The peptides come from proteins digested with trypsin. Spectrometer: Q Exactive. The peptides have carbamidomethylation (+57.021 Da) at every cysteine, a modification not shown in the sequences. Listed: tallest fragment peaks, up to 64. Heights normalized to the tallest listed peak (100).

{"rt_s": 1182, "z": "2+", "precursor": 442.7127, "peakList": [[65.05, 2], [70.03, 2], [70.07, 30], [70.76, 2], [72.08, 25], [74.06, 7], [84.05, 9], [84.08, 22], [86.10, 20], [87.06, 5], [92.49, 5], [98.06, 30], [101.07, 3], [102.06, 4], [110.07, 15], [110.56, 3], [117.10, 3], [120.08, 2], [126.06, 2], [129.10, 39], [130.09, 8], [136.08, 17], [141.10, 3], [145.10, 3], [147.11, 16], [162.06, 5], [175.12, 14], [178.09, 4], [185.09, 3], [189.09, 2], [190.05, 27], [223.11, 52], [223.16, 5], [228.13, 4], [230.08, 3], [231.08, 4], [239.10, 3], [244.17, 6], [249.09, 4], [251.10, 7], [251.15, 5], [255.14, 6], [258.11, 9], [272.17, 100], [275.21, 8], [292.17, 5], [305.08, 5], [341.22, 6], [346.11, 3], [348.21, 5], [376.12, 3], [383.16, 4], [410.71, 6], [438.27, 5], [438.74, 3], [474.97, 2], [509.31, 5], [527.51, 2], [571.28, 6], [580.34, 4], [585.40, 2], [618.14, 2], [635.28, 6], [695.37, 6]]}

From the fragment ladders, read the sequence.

The precursor appears at m/z 442.7127 with charge 2+; its neutral mass is 883.411 Da.

From the C-terminus, the y series, with water plus one proton (19.018) as its origin:
y1 147.11: +128.09 = K
y2 275.21: +128.10 = K
y3 438.27: +163.06 = Y
y4 509.31: +71.04 = A
y5 580.34: +71.03 = A
y6 695.37: +115.03 = D
From the end of the y ladder to the whole peptide (MH+): 189.05 = M(+15.99) with the terminal +42.01

Beginning at a proton (1.007), read the b ions from the N-terminus:
b1 190.05: +189.04 = M(+15.99) with the terminal +42.01
b2 305.08: +115.03 = D
b3 376.12: +71.04 = A

matched_peptide = [+42.0106]-M[+15.9949]DAAYKK; calculated_mass = 883.411 Da.

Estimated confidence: near certain, 99%
Peak assignments:
| m/z | ion |
|---|---|
| 129.10 | y1-18 |
| 190.05 | b1 |
| 84.08 | imm. K-17 |
| 136.08 | imm. Y |
| 147.11 | y1 |
| 130.09 | y1-17 |
| 275.21 | y2 |
| 410.71 | parent-64(2+) |
| 695.37 | y6 |
| 438.27 | y3 |
| 305.08 | b2 |
| 509.31 | y4 |
| 162.06 | a1 |
| 580.34 | y5 |
| 383.16 | b4-64 |
| 376.12 | b3 |